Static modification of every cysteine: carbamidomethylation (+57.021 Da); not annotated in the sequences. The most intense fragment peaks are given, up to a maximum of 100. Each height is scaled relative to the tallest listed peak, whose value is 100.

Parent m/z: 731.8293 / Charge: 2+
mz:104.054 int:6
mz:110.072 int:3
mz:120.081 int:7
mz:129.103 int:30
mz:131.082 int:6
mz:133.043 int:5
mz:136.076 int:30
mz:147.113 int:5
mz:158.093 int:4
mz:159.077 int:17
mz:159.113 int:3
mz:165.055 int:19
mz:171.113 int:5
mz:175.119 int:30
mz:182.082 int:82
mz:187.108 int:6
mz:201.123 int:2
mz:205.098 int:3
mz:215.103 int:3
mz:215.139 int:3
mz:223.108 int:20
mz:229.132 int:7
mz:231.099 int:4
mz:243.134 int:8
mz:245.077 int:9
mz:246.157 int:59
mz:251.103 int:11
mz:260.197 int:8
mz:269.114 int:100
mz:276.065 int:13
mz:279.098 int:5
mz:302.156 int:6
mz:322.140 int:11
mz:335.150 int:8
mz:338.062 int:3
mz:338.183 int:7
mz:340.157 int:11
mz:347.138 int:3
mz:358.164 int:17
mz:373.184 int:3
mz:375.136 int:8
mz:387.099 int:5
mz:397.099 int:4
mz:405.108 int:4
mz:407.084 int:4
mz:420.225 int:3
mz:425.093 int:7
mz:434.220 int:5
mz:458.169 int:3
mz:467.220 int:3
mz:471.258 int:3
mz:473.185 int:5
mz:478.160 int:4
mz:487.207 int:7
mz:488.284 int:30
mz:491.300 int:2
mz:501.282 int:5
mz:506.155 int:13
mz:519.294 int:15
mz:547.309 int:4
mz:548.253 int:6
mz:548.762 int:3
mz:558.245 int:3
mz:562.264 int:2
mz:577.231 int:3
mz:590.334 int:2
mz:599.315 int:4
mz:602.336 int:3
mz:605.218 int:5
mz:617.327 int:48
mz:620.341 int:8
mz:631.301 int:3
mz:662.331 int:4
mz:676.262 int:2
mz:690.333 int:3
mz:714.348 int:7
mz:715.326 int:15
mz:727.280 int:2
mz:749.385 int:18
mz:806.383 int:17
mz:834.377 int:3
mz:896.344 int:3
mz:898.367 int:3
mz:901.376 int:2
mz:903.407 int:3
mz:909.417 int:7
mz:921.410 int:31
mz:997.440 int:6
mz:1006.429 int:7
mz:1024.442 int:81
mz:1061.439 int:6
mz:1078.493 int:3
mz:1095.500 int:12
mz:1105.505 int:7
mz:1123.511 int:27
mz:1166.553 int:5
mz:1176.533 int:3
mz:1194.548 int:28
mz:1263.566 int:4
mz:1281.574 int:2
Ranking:
- KFGSVTECDVASY	secure
Modifications: only the fixed ones; Theoretical neutral mass: 1461.6446 Da; Precursor mass error: -0.4 ppm; Backbone bonds with an ion: 9 of 12; From protein: Pyruvate carboxylase (SMACR_05967, A0A8S8ZUM7); Protein positions: 967-979; Organism: Sordaria macrospora; Order not shown by the fragments: K1-S4
Labelled peaks: 120.081 (imm F), 131.082 (internal AS-CO), 133.043 (imm C(cam)), 136.076 (imm Y), 159.077 (internal AS), 159.113 (internal SV-CO), 171.113 (internal VA), 182.082 (y1), 187.108 (internal SV), 201.123 (internal VT), 205.098 (internal FG), 215.103 (internal DV), 231.099 (internal TE), 251.103 (y2-H2O), 269.114 (y2), 276.065 (internal CD), 322.140 (y3-H2O), 375.136 (internal CDV), 387.099 (internal ECD-H2O), 405.108 (internal ECD), 420.225 (b4), 491.300 (a5), 501.282 (b5-H2O), 506.155 (internal TECD), 519.294 (b5), 562.264 (b10++), 602.336 (b6-H2O), 620.341 (b6), 749.385 (b7), 909.417 (b8), 1006.429 (b9-H2O), 1024.442 (b9), 1105.505 (b10-H2O), 1123.511 (b10), 1166.553 (a11), 1176.533 (b11-H2O), 1194.548 (b11), 1263.566 (b12-H2O), 1281.574 (b12)

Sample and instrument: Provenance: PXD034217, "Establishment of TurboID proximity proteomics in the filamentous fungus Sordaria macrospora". Sample organism: Sordaria macrospora. Conditions of this sample: material: mycelium; medium: Sordaria Westergaard's medium with 50 nM biotin and 40 mg/L arginine; time: 4 days growth; treatment: biotin boost 10 µM, 30 min; extract: biotin affinity purification (Strep-Tactin). Proteolysis was carried out with trypsin. Data were collected on Q Exactive HF. Peaks come from MaxQuant's processed lists, in which most multiply charged fragments are given as 1+.